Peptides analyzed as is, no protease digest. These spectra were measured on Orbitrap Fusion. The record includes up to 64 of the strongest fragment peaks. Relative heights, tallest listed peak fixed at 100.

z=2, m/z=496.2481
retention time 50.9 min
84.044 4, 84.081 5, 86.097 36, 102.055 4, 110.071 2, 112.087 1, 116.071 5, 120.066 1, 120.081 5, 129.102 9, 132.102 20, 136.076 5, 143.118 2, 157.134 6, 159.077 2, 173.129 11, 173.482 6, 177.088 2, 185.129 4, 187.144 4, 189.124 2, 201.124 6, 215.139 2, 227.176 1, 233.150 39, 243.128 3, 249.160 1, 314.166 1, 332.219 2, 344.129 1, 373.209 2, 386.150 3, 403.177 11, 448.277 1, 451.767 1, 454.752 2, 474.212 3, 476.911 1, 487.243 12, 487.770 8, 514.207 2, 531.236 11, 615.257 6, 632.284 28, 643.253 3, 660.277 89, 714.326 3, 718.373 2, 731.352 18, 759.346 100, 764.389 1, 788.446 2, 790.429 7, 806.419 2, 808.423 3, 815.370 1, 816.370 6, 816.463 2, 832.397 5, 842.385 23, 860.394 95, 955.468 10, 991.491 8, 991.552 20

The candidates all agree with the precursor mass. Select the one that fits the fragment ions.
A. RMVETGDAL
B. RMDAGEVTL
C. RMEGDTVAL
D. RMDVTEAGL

RMDAGEVTL, candidate B. Tally of matched b and y ions: 2 for A, 9 for B, 3 for C and 4 for D.

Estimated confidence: secure, 99%
Explained peaks: 84.044 = imm(E-H2O) | 86.097 = imm(L/I) | 102.055 = imm(E) | 112.087 = imm(R-NH3) | 132.102 = y1 | 173.129 = internal-VT-CO | 201.124 = internal-VT | 215.139 = y2-H2O | 233.150 = y2 | 332.219 = y3 | 386.150 = b3-NH3 | 403.177 = b3 | 474.212 = b4 | 487.243 = p-H2O^2 | 514.207 = b5-NH3 | 531.236 = b5 | 632.284 = a6 | 643.253 = b6-NH3 | 660.277 = b6 | 731.352 = a7 | 759.346 = b7 | 832.397 = a8 | 842.385 = b8-H2O | 860.394 = b8 | 991.491 = p